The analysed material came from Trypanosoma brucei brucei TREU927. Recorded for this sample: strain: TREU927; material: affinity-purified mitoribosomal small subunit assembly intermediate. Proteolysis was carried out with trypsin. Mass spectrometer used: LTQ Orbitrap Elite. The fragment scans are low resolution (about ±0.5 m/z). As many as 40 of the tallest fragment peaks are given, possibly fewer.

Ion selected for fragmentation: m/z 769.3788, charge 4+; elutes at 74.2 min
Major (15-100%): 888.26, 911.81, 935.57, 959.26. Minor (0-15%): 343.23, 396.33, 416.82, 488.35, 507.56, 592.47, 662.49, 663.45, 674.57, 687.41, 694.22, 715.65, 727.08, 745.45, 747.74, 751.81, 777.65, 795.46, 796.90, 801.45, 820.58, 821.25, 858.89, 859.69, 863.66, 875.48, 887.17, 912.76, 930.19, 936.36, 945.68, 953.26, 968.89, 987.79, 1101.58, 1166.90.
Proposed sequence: SLAAASDAGMGDRDLASVVHYIEAGEAELR
Match confidence: high, 99%
Also possible: none found
Precursor mass error: +2.8 ppm; Explained intensity: 67%; Backbone bonds with an ion: 9 of 29; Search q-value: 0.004; Protein: Dehydrogenase-like protein (Tb03.27F10.410, Q57WY0); Protein positions: 293-322; Organism: Trypanosoma brucei; Order taken from the database: S1-L2, S6-A8, G9-M10, G11-A16, S17-E23, A24-E26, A27-R30
What each peak is: 343.23 (b4), 488.35 (y4), 687.41 (b8), 745.45 (y7), 751.81 (b16(2+)), 875.48 (b10), 888.26 (y25(3+)), 911.81 (y26(3+)), 935.57 (y27(3+)), 959.26 (y28(3+))